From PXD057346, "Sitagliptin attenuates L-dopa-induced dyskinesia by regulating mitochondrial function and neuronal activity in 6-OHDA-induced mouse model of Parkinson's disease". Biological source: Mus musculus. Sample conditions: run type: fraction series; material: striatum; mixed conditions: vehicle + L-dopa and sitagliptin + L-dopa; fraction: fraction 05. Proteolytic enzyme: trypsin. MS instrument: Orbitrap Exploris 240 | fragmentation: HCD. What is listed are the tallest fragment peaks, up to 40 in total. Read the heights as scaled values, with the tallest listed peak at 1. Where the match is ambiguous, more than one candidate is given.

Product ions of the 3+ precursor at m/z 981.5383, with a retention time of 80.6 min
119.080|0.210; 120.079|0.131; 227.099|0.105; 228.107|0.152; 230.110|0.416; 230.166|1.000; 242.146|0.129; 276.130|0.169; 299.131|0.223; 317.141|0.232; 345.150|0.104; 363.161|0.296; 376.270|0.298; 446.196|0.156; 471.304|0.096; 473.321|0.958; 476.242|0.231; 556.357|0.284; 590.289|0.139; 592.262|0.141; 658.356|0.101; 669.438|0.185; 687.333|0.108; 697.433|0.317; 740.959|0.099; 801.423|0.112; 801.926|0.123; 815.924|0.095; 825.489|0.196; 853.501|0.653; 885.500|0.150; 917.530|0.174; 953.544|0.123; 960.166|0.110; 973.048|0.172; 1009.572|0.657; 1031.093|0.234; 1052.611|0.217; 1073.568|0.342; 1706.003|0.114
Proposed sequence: TQSFQLIVQGAPELK[TMT6plex]PNEIM[Oxidation]PK[TMT6plex]
Reliability: fairly confident
Not ruled out: none found
Chemical formula: C127[13C]8H222N30[15N]2O38S
Matched intensity: 72%
Bond coverage: 7 of 21
Source protein: Basal cell adhesion molecule (Bcam, Q9R069)
Organism: Mus musculus
Order not shown by the fragments: T1-Q2, F4-Q5, L6-A11, P12-K15, P16-M20
Fragment ions:
119.080|0.210 = n/a; 120.079|0.131 = imm F; 227.099|0.105 = n/a; 228.107|0.152 = n/a; 230.110|0.416 = b2; 230.166|1.000 = whole tag; 242.146|0.129 = n/a; 276.130|0.169 = n/a; 299.131|0.223 = b3-H2O; 317.141|0.232 = b3; 345.150|0.104 = internal-QSF-H2O; 363.161|0.296 = internal-QSF; 376.270|0.298 = y1; 446.196|0.156 = b4-H2O; 471.304|0.096 = n/a; 473.321|0.958 = y2; 476.242|0.231 = internal-SFQL; 556.357|0.284 = y3-CH4SO; 590.289|0.139 = n/a; 592.262|0.141 = b5; 658.356|0.101 = n/a; 669.438|0.185 = y4-CH4SO; 687.333|0.108 = b6-H2O; 697.433|0.317 = internal-PELK[TMT6plex]; 740.959|0.099 = n/a; 801.423|0.112 = n/a; 801.926|0.123 = n/a; 815.924|0.095 = n/a; 825.489|0.196 = n/a; 853.501|0.653 = y11-CH4SO²⁺; 885.500|0.150 = y11²⁺; 917.530|0.174 = n/a; 953.544|0.123 = n/a; 960.166|0.110 = n/a; 973.048|0.172 = n/a; 1009.572|0.657 = y7-CH4SO; 1031.093|0.234 = n/a; 1052.611|0.217 = n/a; 1073.568|0.342 = y7; 1706.003|0.114 = y11-CH4SO